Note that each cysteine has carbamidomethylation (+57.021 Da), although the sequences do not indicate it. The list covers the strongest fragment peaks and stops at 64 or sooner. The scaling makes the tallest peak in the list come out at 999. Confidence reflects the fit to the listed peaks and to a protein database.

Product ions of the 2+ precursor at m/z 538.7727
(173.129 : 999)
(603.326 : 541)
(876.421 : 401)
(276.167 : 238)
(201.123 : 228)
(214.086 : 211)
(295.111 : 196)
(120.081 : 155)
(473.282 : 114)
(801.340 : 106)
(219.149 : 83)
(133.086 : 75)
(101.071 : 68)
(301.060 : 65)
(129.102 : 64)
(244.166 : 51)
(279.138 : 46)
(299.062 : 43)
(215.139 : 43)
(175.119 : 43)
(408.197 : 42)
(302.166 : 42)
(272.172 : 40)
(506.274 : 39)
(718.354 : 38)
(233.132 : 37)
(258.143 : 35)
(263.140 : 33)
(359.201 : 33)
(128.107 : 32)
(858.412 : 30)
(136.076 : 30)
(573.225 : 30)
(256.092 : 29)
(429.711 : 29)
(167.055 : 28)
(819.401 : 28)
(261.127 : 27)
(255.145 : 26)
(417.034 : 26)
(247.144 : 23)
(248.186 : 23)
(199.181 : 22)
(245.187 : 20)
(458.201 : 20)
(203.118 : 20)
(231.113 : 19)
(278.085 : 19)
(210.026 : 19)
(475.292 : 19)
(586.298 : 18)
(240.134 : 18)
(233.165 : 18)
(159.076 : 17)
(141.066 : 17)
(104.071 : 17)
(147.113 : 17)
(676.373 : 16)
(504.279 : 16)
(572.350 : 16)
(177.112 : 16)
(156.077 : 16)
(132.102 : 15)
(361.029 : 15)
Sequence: TVGTDPFSPR, very high, 99%
Modified residues: none
Chemical formula: C47H73N13O16
Mass error: +1.0 ppm
Matched intensity: 56%
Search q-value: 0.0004
Precursor neutral mass: 1075.531 Da
Fragment annotation:
175.119 → y1 +R
272.172 → y2 +P
359.201 → y3 +S
506.274 → y4 +F
603.326 → y5 +P
302.166 → y5^2
819.401 → y7 +TD
876.421 → y8 +G
201.123 → b2 +TV
258.143 → b3 +G
255.145 → y2-NH3
586.298 → y5-NH3
858.412 → y8-H2O
429.711 → y8-H2O^2
240.134 → b3-H2O
173.129 → a2
141.066 → GT-H2O internal
159.076 → GT internal
120.081 → imm F

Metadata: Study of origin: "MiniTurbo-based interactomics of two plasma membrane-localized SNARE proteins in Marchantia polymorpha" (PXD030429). Source organism: Marchantia polymorpha. The study sets up miniTurbo-based proximity biotin labelling in the liverwort Marchantia polymorpha, using the plasma membrane SNARE proteins MpSYP12A and MpSYP13B as baits. Streptavidin pulldowns are compared with a Myc co-immunoprecipitation approach to identify candidate interactors of each SNARE. Digestion was done with trypsin. Tandem mass spectra were obtained on Q Exactive by means of HCD fragmentation.